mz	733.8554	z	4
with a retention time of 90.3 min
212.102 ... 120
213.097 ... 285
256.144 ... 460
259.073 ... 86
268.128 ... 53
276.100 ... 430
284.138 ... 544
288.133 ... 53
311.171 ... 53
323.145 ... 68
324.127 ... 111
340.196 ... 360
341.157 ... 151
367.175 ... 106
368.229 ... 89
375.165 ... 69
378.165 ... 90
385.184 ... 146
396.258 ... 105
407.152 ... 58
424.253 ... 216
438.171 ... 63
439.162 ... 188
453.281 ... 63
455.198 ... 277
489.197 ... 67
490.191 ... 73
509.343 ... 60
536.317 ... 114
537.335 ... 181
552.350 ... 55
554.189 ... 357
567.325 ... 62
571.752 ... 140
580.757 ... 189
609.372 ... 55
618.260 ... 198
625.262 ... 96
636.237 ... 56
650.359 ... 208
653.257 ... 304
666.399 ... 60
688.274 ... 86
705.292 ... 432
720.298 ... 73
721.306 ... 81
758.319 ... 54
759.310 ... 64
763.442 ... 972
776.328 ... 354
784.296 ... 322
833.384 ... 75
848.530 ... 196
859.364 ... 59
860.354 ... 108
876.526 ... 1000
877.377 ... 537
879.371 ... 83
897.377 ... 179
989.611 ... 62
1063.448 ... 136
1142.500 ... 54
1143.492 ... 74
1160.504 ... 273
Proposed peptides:
1. M(ox)QYDVMIPGGKPVGGLIPWTASYNQGH | secure
Chemical formula: C132H198N34O38S2; Monoisotopic mass: 2931.4048 Da; Backbone bonds with an ion: 15 of 26; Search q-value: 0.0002; Measured neutral mass: 2931.392 Da; Residues the ladder does not order: M1-Q2, P8-I17, G26-H27
Fragment assignments:
212.102: b2-64
213.097: y2
256.144: PW-28 internal
259.073: b2-17
276.100: b2
284.138: PW internal
288.133: WT internal
311.171: PVGG internal
323.145: y3-18
324.127: y3-17
340.196: PGGK internal
341.157: y3
367.175: PWT-18 internal
375.165: b3-64
378.165: YDV internal
385.184: PWT internal
407.152: QYD internal
424.253: PVGGL internal
438.171: y4-17
439.162: b3
455.198: y4
490.191: b4-64
536.317: PGGKPV internal
537.335: PVGGLI internal
554.189: b4
571.752: y10-18(2+)
580.757: y10(2+)
618.260: y5
625.262: a5
636.237: b5-17
653.257: b5
705.292: y6
720.298: b6-64
758.319: y7-18
776.328: y7
784.296: b6
833.384: b7-64
859.364: y8-18
860.354: y8-17
877.377: y8
879.371: b7-18
897.377: b7
1063.448: y9
1142.500: y10-18
1160.504: y10

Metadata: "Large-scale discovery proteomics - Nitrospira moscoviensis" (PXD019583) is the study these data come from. Source organism: Nitrospira moscoviensis. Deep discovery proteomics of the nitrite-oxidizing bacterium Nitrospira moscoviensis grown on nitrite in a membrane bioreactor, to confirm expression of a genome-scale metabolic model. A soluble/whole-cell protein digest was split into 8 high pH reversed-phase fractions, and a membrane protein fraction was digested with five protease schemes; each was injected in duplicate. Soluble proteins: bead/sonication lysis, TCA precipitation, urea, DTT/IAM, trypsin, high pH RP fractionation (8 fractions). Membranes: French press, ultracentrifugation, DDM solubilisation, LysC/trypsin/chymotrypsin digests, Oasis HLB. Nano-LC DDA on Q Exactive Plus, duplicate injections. enzyme=trypsin.